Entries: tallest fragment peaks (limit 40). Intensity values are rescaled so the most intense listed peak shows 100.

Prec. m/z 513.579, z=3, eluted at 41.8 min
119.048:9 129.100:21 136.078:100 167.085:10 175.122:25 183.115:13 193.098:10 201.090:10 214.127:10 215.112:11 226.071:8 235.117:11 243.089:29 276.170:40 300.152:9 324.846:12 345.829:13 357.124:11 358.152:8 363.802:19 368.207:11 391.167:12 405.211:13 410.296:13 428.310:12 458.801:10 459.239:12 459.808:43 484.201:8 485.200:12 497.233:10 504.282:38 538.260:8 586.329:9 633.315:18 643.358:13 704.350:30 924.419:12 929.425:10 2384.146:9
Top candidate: QMNQLGYAEVETR - good
PTMs: none
Formula: C64H103N19O23S
Monoisotopic mass: 1537.7195 Da
Bond coverage: 5 of 12
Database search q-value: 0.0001
Species: Corynebacterium glutamicum
Neutral mass: 1537.715 Da
Peak identities: 136.078 [imm. Y], 276.170 [y2], 357.124 [b3-NH3], 405.211 [y3], 484.201 [b4-H2O], 504.282 [y4], 633.315 [y5], 704.350 [y6]

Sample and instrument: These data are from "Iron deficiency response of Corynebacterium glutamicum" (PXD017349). The sample is from Corynebacterium glutamicum ATCC 13032. Experimental condition: strain: ATCC 13032; genotype: wild type; material: cells; medium: glucose minimal medium; time: late exponential phase; treatment: regular iron; dose: 36 µM iron. Digestion: trypsin. The measurements were made on TripleTOF 6600.